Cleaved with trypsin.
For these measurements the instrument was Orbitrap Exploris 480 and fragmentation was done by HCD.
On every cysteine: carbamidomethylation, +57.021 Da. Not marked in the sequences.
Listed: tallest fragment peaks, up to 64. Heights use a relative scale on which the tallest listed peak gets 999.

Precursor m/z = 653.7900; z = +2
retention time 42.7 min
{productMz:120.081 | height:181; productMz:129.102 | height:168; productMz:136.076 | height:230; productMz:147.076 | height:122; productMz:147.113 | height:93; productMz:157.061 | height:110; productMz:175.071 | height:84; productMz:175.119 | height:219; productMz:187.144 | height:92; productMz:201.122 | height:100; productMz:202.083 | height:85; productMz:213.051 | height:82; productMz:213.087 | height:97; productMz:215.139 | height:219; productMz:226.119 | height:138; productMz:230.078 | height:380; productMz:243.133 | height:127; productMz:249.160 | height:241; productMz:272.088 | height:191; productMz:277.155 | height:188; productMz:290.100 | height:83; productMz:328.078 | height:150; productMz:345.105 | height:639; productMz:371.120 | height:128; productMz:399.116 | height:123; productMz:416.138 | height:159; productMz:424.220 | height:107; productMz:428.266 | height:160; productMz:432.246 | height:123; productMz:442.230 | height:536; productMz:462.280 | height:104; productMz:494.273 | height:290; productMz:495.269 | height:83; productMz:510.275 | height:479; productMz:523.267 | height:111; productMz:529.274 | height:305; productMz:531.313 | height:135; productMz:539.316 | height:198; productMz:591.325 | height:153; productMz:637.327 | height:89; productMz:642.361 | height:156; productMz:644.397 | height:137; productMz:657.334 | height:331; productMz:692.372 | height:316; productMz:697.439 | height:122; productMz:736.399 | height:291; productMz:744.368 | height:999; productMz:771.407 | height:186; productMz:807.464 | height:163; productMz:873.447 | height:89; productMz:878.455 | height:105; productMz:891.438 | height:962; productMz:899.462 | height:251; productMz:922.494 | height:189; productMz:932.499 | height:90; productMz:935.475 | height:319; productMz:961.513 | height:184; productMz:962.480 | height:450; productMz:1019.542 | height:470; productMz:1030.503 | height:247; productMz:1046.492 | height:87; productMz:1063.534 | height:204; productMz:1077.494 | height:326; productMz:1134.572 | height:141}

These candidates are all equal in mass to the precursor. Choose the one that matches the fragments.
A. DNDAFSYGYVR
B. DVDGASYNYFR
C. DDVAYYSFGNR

A (DNDAFSYGYVR).

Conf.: confident, 99%
Explained peaks:
744.37 → y6
891.44 → y7
345.11 → b3
962.48 → y8
230.08 → b2
657.33 → y5
1077.49 → y9
494.27 → y4
136.08 → imm(Y)
175.12 → y1
120.08 → imm(F)
416.14 → b4
328.08 → b3-17
399.12 → b4-17
202.08 → a2
213.05 → b2-17